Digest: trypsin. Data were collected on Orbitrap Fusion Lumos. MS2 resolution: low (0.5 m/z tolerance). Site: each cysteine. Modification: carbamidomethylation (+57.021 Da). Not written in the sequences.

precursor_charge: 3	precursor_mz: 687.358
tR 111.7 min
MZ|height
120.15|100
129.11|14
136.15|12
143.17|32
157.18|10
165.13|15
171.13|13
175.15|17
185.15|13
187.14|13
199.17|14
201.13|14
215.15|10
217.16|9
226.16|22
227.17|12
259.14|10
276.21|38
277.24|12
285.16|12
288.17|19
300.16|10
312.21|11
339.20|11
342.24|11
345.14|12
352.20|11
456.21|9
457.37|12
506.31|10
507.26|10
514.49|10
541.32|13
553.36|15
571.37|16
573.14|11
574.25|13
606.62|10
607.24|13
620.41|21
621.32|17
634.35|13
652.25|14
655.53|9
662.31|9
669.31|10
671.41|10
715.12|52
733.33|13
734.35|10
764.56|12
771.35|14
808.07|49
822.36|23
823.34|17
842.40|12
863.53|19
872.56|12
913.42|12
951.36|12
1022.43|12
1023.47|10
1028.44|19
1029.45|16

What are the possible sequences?
GIFQSVSEAIDAAHQAFLR (99%)

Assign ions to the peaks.
imm(F) 120.15, a2 143.17, b2 171.13, y1 175.15, y2 288.17, b3-H2O 300.16, y8++ 457.37, y4 506.31, y10++ 571.37, b11++ 574.25, y5 634.35, y12++ 671.41, y13++ 715.12, y14++ 764.56, y6 771.35, y15++ 808.07, y7 842.40, y8 913.42, y9 1028.44